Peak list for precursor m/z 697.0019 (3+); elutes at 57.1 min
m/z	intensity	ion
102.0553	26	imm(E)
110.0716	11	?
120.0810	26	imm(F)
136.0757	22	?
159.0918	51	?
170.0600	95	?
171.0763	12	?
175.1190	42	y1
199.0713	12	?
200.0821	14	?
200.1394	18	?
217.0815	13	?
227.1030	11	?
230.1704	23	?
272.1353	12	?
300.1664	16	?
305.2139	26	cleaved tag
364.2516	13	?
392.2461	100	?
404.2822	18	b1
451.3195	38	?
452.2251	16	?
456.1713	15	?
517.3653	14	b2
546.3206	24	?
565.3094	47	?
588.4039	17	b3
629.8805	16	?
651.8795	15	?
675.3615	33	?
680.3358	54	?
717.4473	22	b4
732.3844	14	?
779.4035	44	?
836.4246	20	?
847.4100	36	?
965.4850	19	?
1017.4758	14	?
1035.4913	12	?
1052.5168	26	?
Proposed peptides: {"[TMTpro]-VLAESESSAFEDQC[Carbamidomethyl]GR": "90%"}
PTMs: a TMTpro tag on the N-terminus and carbamidomethylation on C14 | Theoretical neutral mass: 2087.9754 Da | Precursor error: +4.0 ppm | Intensity explained: 18% | Cleavages seen: 5 of 15 | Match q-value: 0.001 | Observed mass: 2087.984 Da

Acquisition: The sample material stems from Arabidopsis thaliana. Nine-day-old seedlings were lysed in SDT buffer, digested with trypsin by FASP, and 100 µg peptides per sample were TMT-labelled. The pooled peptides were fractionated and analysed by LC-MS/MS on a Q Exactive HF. Experimental condition: material: seedlings; medium: MS solid medium. The proteins had been digested by trypsin. Tandem mass spectra were obtained on Q Exactive HF by means of HCD fragmentation.